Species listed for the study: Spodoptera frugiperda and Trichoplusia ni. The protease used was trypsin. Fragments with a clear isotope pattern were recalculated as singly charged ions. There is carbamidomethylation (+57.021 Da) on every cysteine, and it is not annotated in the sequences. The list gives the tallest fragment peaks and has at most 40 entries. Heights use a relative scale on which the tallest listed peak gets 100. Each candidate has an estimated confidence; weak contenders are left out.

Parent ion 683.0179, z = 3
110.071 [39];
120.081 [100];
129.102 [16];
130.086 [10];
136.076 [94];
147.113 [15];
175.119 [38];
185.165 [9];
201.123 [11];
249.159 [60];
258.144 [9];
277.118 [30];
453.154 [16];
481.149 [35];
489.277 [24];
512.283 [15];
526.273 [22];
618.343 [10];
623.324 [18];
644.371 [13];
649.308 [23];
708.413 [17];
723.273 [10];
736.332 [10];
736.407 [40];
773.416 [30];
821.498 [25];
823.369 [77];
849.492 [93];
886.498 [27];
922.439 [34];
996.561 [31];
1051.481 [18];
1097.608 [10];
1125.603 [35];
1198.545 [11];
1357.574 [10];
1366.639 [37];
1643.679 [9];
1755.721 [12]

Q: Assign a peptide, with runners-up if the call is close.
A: RPGSGAPLLFEVSSCGGTVR
Conf.: very strong
Lower-ranked matches: none in contention

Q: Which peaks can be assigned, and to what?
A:
- F immonium, 120.081
- b9, 849.492
- y8, 823.369
- b8, 736.407
- y1, 175.119
- b11, 1125.603
- y9, 922.439
- b10, 996.561
- internal FE, 277.118
- a9, 821.498
- y5, 489.277
- y6, 649.308
- b6, 526.273
- y10, 1051.481
- b7, 623.324
- a8, 708.413
- internal TV, 201.123
- y11, 1198.545
- a11, 1097.608
- y7, 736.332
- internal GTV, 258.144

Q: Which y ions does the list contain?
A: y1, y5, y6, y7, y8, y9, y10 and y11.

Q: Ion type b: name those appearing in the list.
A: b6, b7, b8, b9, b10 and b11.

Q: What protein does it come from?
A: LOW QUALITY PROTEIN: transmembrane protein 131 (LOC118270994, A0A9R0ELB0, Spodoptera frugiperda), residues 973 to 992; the same sequence is also encoded elsewhere (other genes: 1).